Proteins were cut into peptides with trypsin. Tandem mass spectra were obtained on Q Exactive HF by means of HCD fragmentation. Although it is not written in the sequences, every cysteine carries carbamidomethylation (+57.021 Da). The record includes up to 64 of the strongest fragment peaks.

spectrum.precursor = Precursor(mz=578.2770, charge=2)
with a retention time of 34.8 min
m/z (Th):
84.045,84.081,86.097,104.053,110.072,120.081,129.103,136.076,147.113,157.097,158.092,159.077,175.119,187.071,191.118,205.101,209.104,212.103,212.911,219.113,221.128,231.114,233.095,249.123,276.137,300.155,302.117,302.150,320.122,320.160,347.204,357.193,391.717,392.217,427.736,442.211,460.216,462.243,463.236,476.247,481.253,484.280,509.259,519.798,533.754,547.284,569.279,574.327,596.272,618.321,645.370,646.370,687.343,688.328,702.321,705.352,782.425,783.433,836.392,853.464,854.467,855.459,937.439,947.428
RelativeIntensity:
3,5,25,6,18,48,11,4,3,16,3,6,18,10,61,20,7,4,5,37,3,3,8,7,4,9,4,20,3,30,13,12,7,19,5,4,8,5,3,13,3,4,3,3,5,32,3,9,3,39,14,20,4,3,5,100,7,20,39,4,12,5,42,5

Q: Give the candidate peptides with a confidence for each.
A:
#1 AFTMSAAETAR | 99%

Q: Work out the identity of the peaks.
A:
  84.045 E-H2O immonium
  104.053 M immonium
  120.081 F immonium
  158.092 y1-NH3
  159.077 int SA
  175.119 y1
  191.118 a2
  205.101 int TM-CO
  219.113 b2
  221.128 int FT-CO
  231.114 int FT-H2O
  233.095 int TM
  249.123 int FT
  302.150 b3-H2O
  320.160 b3
  347.204 y3
  460.216 y9-H2O++
  476.247 y4
  533.754 y10-H2O++
  547.284 y5
  618.321 y6
  687.343 y7-H2O
  688.328 y7-NH3
  705.352 y7
  836.392 y8
  937.439 y9